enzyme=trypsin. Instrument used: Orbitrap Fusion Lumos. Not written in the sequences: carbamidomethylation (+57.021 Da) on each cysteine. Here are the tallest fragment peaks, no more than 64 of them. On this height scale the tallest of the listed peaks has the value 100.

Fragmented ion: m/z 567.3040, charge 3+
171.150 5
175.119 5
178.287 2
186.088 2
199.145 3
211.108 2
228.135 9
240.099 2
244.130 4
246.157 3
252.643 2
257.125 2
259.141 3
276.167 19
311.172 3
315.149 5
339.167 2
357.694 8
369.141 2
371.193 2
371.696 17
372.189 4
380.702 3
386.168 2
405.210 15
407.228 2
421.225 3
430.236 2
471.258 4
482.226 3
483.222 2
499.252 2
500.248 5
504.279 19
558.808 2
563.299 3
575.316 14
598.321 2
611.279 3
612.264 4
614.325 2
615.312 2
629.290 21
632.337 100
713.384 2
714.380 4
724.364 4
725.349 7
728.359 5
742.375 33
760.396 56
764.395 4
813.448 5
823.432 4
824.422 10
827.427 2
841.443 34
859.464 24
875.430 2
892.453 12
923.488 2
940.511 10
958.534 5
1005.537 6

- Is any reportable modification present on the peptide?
  No modification to report.

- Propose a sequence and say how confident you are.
  DKQQEIVVQGAVETR (prob. 99%)

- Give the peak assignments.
  m/z 171.150: int VV-CO
m/z 175.119: y1
m/z 186.088: int QG
m/z 199.145: int VV
m/z 228.135: int VQ
m/z 244.130: b2
m/z 252.643: y4²⁺
m/z 257.125: int QQ
m/z 259.141: y2-NH3
m/z 276.167: y2
m/z 315.149: b5²⁺
m/z 371.193: int QEI
m/z 372.189: b3
m/z 380.702: y7²⁺
m/z 386.168: int QQE
m/z 405.210: y3
m/z 421.225: b7²⁺
m/z 430.236: y8²⁺
m/z 471.258: y9-NH3²⁺
m/z 483.222: b4-NH3
m/z 499.252: int QQEI
m/z 500.248: b4
m/z 504.279: y4
m/z 563.299: b10²⁺
m/z 575.316: y5
m/z 611.279: b5-H2O
m/z 612.264: b5-NH3
m/z 614.325: y6-H2O
m/z 615.312: y6-NH3
m/z 629.290: b5
m/z 632.337: y6
m/z 714.380: a6
m/z 724.364: b6-H2O
m/z 725.349: b6-NH3
m/z 742.375: b6
m/z 760.396: y7
m/z 813.448: a7
m/z 823.432: b7-H2O
m/z 824.422: b7-NH3
m/z 841.443: b7
m/z 859.464: y8
m/z 923.488: b8-NH3
m/z 940.511: b8
m/z 958.534: y9

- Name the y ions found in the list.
  y1, y2, y3, y4, y5, y6, y7, y8 and y9.

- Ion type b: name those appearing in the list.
  b2, b3, b4, b5, b6, b7, b8 and b10.